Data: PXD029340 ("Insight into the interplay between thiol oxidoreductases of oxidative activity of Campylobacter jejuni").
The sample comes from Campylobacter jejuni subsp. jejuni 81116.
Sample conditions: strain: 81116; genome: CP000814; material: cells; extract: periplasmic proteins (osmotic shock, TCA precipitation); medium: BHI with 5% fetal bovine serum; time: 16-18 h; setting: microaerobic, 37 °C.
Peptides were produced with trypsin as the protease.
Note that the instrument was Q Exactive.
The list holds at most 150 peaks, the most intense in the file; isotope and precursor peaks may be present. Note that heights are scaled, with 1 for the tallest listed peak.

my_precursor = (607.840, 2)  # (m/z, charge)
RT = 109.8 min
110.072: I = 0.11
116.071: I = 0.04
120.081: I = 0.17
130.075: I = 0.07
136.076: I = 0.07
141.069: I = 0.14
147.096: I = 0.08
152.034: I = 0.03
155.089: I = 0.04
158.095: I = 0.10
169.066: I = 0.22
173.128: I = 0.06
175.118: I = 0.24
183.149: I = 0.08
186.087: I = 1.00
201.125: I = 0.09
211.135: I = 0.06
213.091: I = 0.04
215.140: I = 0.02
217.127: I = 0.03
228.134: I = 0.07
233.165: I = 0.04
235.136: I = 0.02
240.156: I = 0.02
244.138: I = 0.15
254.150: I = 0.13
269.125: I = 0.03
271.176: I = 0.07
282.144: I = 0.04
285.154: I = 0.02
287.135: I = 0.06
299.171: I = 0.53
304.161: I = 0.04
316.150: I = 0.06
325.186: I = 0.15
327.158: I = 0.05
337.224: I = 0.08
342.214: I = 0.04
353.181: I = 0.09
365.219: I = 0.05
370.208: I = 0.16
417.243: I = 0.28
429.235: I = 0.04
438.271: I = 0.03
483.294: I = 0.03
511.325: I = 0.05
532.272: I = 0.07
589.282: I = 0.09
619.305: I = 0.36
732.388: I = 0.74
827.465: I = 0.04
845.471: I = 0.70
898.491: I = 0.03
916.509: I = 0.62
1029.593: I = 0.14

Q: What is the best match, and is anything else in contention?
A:
* ANLAILSDIER (99%)

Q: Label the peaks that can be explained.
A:
b2	186.087
y6	732.388
y7	845.471
y8	916.509
b3	299.171
y5	619.305
y3	417.243
y1	175.118
b4	370.208
y9	1029.593
b4-NH3	353.181
internal-LS	201.125
y4	532.272
a3	271.176
internal-NL	228.134
y2-NH3	287.135
internal-LSD	316.150
internal-LS-CO	173.128
b3-NH3	282.144
y7-H2O	827.465
a4	342.214
internal-ILSD	429.235
y2	304.161
b5	483.294
y8-H2O	898.491

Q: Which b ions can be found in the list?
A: b2, b3, b4 and b5.